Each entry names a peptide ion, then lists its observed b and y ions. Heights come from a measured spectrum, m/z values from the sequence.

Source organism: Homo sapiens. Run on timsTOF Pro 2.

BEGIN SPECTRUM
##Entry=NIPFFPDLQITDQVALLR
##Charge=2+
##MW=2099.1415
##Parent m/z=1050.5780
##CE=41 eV
m/z (Th)	Height (%)	ion
472.324	100	y4
699.451	74	y6
915.526	68	y8
619.324	42	b5
944.488	34	b8
1156.668	25	y10
1481.832	25	y13
831.404	25	b7
1286.678	22	b11
814.478	21	y7
472.255	12	b4
1269.753	12	y11
1028.610	10	y9
END SPECTRUM

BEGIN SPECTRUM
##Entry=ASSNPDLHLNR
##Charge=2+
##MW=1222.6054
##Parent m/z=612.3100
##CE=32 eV
m/z (Th)	Height (%)	ion
402.246	100	y3
767.416	92	y6
864.469	82	y7
1049.501	82	b10
572.231	78	b6
978.512	63	y8
652.389	56	y5
1065.544	49	y9
685.315	48	b7
360.151	33	b4
539.305	29	y4
822.374	28	b8
END SPECTRUM

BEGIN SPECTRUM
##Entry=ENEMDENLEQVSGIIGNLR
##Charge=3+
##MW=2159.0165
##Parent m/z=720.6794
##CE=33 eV
m/z (Th)	Height (%)	ion
742.457	100	y7
829.489	95	y8
572.352	86	y5
459.267	80	y4
862.288	42	b7
685.436	39	y6
975.372	35	b8
504.176	30	b4
619.203	30	b5
373.135	28	b3
528.812	27	y10^2+
928.557	24	y9
464.782	22	y9^2+
1056.616	22	y10
771.418	18	y14^2+
402.246	18	y3
593.333	17	y11^2+
1232.474	12	b10
1015.994	12	y18^2+
1104.415	11	b9
1331.542	10	b11
894.451	9	y16^2+
1475.595	8	b13
1185.659	6	y11
1588.680	6	b14
748.245	3	b6
END SPECTRUM

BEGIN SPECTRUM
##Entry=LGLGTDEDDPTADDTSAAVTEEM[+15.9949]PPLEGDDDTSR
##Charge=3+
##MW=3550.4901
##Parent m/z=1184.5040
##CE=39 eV
m/z (Th)	Height (%)	ion
601.270	100	y11^2+
1201.533	75	y11
894.344	29	y8
765.301	23	y7
593.253	16	y5
363.199	15	y3
557.293	14	b6
1185.527	12	b12
552.744	11	y10^2+
262.151	10	y2
1104.480	9	y10
478.226	9	y4
341.218	8	b4
708.279	7	y6
801.362	5	b8
END SPECTRUM